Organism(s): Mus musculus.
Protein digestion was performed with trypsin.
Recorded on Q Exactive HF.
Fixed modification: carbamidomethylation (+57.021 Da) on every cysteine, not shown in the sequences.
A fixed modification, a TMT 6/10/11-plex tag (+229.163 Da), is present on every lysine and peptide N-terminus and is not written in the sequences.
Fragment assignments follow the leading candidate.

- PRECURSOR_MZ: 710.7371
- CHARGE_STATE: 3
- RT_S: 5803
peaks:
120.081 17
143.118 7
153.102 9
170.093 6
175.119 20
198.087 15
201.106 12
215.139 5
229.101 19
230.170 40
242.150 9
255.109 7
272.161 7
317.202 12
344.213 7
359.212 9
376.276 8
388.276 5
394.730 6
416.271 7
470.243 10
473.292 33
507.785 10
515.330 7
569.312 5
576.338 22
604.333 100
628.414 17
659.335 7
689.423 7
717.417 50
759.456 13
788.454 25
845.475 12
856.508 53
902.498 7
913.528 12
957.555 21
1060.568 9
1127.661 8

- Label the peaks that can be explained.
  - y1 +R, 175.12
- y4 +QVI, 515.33
- y5 +L, 628.41
- y6 +M, 759.46
- y7 +P, 856.51
- y8 +T, 957.56
- y10 +GI, 1127.66
- b1 +S, 317.20
- b2 +V, 416.27
- b3 +G, 473.29
- b4 +M, 604.33
- b5 +I, 717.42
- b6 +A, 788.45
- b7 +G, 845.48
- b8 +G, 902.50
- b10 +TG, 1060.57
- a2, 388.28
- a4, 576.34
- a5, 689.42
- int(PM-CO), 201.11
- int(IT), 215.14
- int(PM), 229.10
- int(LQ), 242.15
- int(TGI), 272.16
- int(PMLQ), 470.24
- int(PMLQV), 569.31
- intact tag, 230.17

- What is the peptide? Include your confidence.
  SVGMIAGGTGITPMLQVIR (99%)

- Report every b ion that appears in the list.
  b1, b2, b3, b4, b5, b6, b7, b8 and b10.

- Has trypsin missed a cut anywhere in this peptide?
  There are none.

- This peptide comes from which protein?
  NADH-cytochrome b5 reductase 3 (Cyb5r3, Q9DCN2), residues 174 to 192.